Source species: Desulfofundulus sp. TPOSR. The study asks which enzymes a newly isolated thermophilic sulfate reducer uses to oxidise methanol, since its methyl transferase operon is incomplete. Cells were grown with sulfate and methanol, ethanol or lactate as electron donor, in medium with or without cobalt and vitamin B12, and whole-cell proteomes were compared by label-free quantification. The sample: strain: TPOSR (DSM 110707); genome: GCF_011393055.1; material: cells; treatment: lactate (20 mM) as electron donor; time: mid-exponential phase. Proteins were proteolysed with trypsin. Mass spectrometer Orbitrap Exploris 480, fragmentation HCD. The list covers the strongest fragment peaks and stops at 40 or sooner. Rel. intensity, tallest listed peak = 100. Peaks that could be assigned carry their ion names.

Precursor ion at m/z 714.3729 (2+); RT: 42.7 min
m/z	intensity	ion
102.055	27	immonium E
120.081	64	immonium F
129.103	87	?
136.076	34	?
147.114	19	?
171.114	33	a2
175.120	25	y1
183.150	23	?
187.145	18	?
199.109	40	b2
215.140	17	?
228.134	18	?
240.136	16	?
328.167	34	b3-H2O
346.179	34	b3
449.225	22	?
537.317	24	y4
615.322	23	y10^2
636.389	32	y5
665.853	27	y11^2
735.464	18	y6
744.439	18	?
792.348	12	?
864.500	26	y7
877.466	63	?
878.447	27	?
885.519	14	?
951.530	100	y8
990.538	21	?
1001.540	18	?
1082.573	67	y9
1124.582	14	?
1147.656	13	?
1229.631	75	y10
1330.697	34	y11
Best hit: PTFMSEVVSKFR (near certain)
Mods: none; Molecular formula: C65H102N16O18S; Share of listed intensity explained: 60%; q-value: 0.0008; Protein match: Fe-S oxidoreductase (SAMN02745219_02671, A0A1M6JQL7); Residues: 11-22; Neutral mass: 1426.731 Da; Termini: one end was not made by the enzyme